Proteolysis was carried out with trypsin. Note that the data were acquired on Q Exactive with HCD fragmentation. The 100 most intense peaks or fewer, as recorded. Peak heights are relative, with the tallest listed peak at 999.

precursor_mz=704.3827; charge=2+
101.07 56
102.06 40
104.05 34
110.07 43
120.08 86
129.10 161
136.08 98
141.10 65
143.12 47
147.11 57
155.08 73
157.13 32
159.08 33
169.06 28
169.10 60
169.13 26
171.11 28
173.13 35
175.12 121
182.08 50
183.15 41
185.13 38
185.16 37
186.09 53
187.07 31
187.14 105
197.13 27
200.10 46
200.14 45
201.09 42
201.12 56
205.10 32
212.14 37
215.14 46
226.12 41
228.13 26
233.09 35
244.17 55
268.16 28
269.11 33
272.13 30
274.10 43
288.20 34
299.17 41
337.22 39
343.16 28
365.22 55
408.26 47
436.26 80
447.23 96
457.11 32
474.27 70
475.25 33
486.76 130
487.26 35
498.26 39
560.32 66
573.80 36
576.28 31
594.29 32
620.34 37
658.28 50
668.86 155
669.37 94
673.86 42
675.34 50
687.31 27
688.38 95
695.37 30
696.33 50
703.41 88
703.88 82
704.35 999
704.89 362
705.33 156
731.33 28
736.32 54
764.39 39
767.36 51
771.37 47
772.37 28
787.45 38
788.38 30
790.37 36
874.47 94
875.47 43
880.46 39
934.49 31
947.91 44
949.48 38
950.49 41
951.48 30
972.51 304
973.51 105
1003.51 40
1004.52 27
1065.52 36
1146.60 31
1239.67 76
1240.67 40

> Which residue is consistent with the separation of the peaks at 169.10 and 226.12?
The two peaks differ by 57.02; this matches glycine (G), residue mass 57.02.

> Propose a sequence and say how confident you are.
APGPLPTVVEQSGR
Confidence in the match: firm, 99%

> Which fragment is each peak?
175.12 = y1+, 447.23 = y4+, 576.28 = y5+, 675.34 = y6+, 972.51 = y9+, 486.76 = y9++, 1239.67 = y12+, 620.34 = y12++, 668.86 = y13++, 169.10 = b2+, 226.12 = b3+, 436.26 = b5+, 141.10 = a2+, 408.26 = a5+, 268.16 = int(GPL), 365.22 = int(PGPL), 101.07 = Q immonium, 102.06 = E immonium, 487.26 = y9++ 13C, 669.37 = y13++ 13C, 973.51 = y9+ 13C, 1240.67 = y12+ 13C